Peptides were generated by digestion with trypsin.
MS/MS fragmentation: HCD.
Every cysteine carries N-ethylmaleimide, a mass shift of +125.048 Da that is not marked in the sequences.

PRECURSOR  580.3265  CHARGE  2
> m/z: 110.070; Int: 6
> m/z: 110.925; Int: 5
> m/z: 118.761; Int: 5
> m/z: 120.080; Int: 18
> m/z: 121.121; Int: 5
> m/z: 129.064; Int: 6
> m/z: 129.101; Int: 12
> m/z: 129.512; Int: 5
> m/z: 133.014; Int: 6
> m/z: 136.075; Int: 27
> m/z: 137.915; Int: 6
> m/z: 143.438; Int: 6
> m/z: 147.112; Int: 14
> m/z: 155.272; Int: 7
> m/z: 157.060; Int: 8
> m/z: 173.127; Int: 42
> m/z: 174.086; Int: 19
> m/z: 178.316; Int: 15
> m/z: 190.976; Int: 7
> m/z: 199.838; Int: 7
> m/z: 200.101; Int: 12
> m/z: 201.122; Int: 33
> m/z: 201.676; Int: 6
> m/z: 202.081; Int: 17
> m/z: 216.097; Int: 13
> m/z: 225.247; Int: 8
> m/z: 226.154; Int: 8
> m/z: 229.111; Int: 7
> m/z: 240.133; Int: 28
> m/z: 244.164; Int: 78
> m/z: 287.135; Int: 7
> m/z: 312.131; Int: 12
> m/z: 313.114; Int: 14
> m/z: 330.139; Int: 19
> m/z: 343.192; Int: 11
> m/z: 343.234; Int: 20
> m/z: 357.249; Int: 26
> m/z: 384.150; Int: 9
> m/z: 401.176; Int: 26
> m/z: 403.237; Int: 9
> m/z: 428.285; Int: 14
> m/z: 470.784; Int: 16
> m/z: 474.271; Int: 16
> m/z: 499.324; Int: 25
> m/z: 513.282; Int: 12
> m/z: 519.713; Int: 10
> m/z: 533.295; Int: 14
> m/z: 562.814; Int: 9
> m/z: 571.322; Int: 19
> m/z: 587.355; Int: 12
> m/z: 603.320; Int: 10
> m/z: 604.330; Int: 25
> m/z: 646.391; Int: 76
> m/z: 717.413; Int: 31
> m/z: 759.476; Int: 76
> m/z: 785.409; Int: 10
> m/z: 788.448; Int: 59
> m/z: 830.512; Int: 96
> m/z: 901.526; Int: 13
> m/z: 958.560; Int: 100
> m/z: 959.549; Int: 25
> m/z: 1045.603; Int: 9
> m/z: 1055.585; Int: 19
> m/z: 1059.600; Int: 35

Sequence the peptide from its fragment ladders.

In neutral form, the 2+ precursor at m/z 580.3265 has a mass of 1158.638 Da.

y series | from C-terminus | start H2O + H+ (19.018):
y1 147.112: +128.094 = K
y2 244.164: +97.052 = P
y3 357.249: +113.085 = L/I
y4 428.285: +71.036 = A
y5 499.324: +71.039 = A
y6 646.391: +147.067 = F
y7 759.476: +113.085 = L/I
y8 830.512: +71.036 = A
y9 958.560: +128.048 = Q
y10 1045.603: +87.043 = S
Intact peptide (MH+) less the final y ion: 114.04 = N

From a start of one proton (1.007), the b ions read from the N-terminal end:
b2 202.081: +201.074 = tentatively N + S, order unknown
b3 330.139: +128.058 = Q
b4 401.176: +71.037 = A

With a calculated mass of 1158.640 Da, NSQALFAALPK is the matched peptide. The steps do not tell L from I, so the letters chosen there are not shown by the ladders.

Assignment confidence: secure, 99%
Peaks accounted for:
120.080  Imm-F
129.101  y1-18
147.112  y1
174.086  a2
200.101  int. QA
202.081  b2
216.097  int. SQ
226.154  y2-18
244.164  y2
287.135  int. SQA
312.131  b3-18
313.114  b3-17
330.139  b3
357.249  y3
384.150  b4-17
401.176  b4
428.285  y4
499.324  y5
571.322  precursor-18^2
646.391  y6
759.476  y7
830.512  y8
958.560  y9
1045.603  y10